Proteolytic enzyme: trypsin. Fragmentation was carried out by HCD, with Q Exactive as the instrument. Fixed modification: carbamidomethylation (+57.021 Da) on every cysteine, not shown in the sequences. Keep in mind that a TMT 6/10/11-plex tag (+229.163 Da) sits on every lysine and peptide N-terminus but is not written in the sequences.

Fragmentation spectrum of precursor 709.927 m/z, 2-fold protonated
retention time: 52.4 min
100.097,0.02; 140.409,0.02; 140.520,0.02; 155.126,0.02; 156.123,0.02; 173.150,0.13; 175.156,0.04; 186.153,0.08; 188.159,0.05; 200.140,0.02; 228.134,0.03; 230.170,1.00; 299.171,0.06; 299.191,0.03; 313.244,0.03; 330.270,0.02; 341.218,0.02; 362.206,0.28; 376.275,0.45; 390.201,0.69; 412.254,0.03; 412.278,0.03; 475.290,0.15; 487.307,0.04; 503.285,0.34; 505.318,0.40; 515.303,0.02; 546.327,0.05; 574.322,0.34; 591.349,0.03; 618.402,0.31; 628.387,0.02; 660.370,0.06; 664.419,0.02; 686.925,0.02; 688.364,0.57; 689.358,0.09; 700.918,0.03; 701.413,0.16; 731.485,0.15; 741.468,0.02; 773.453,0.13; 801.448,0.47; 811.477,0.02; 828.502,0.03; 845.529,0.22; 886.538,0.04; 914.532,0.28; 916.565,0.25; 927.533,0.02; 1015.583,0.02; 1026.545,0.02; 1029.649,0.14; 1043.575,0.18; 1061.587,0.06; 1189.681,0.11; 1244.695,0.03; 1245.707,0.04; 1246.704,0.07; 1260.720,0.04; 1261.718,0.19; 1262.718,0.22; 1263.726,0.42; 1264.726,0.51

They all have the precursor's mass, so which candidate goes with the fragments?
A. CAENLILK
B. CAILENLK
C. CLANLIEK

CLANLIEK (C).

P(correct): 99%
Assignments: 376.275 y1 | 505.318 y2 | 618.402 y3 | 731.485 y4 | 845.529 y5 | 916.565 y6 | 1029.649 y7 | 390.201 b1 | 503.285 b2 | 574.322 b3 | 688.364 b4 | 801.448 b5 | 914.532 b6 | 1043.575 b7 | 487.307 y2-H2O | 828.502 y5-NH3 | 1026.545 b7-NH3 | 362.206 a1 | 475.290 a2 | 546.327 a3 | 660.370 a4 | 773.453 a5 | 886.538 a6 | 1015.583 a7 | 700.918 p-H2O²⁺ | 701.413 p-NH3²⁺ | 200.140 int. NL-CO | 228.134 int. NL | 299.171 int. LAN | 341.218 int. NLI | 412.254 int. LANL | 230.170 intact tag